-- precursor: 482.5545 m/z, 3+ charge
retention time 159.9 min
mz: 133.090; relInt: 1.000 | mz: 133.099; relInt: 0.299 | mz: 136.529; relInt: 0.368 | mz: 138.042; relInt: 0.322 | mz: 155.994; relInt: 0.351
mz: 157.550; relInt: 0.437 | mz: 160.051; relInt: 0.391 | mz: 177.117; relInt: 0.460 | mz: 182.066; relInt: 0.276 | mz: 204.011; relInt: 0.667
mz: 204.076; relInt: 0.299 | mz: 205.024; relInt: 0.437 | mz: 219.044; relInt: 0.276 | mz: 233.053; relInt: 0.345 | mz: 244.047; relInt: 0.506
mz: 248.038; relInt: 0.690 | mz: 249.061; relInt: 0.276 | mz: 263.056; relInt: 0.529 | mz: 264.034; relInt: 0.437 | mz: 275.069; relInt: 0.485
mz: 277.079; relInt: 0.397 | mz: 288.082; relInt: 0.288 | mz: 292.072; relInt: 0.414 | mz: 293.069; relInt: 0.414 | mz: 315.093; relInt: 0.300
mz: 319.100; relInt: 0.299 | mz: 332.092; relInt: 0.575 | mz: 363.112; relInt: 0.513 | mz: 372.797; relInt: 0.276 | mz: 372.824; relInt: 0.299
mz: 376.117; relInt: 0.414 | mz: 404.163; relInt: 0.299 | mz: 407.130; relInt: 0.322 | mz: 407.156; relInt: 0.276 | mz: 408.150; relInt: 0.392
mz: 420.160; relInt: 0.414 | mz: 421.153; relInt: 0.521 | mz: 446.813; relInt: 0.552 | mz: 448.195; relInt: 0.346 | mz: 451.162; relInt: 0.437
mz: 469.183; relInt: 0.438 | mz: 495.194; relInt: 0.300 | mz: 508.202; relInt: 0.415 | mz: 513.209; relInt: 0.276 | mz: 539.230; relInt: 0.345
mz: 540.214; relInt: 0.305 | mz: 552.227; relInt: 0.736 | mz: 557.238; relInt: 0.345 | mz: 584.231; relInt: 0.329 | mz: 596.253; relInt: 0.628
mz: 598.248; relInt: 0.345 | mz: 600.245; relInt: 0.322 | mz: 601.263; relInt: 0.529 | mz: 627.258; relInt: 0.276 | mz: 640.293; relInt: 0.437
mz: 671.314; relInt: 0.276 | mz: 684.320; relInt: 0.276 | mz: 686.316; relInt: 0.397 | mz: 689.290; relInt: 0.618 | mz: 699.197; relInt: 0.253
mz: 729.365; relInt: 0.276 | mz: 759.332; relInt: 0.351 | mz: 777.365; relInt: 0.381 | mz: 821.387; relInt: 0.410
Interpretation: QDDFSDTGAFWR picked at isotope +1
Match confidence: weak
Could also be: n/a
Observed mass: 1444.642 Da (M+1 peak)
Peak annotations: 601.263 = y10^2

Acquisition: Sample species: Mus musculus. Methanol whole-cell extracts of mouse intestinal tissue, dried and trypsin-digested, desalted; nanoLC on a 700 mm C18 ULTRON HF-ODS column with a TripleTOF 5600; label-free quantification with 2DICAL and a Mascot search. Digestion protease: trypsin. Run on TripleTOF 5600.